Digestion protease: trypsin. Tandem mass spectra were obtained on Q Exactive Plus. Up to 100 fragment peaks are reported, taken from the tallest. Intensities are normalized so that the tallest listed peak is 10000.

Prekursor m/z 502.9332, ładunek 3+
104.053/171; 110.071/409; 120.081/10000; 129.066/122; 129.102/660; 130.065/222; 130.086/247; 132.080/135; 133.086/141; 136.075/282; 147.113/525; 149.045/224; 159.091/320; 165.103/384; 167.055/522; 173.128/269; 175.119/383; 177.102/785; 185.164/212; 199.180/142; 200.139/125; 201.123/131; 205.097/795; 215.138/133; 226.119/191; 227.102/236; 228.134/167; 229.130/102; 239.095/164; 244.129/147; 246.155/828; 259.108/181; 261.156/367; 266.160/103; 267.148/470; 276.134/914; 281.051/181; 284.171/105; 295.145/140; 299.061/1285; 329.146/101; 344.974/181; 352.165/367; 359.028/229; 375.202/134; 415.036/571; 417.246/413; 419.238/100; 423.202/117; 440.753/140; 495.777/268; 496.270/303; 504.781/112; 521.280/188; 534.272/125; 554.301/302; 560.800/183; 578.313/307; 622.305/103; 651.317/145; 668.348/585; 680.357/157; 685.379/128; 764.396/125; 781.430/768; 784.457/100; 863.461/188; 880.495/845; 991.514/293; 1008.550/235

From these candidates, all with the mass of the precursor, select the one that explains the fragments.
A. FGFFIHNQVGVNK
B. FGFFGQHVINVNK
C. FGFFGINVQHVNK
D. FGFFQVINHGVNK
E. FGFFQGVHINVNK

Answer: D
Matched b and y ions stand at 9 for A, 8 for B, 8 for C, 14 for D and 10 for E.

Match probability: 0.99
Fragment matches: {"110.071": "H immonium", "120.081": "F immonium", "129.102": "y1-H2O+", "130.086": "y1-NH3+", "147.113": "y1+", "177.102": "a2+", "200.139": "internal QV-CO", "205.097": "b2+", "228.134": "internal QV", "244.129": "y2-NH3+", "261.156": "y2+", "267.148": "internal FF-CO", "276.134": "internal FQ", "295.145": "internal FF", "352.165": "b3+", "375.202": "internal FQV", "417.246": "y4+", "423.202": "internal FFQ", "440.753": "y8++", "496.270": "y9-NH3++", "504.781": "y9++", "554.301": "y5+", "578.313": "y10++", "651.317": "y6-NH3+", "668.348": "y6+", "680.357": "y12++", "764.396": "y7-NH3+", "781.430": "y7+", "863.461": "y8-NH3+", "880.495": "y8+", "991.514": "y9-NH3+", "1008.550": "y9+"}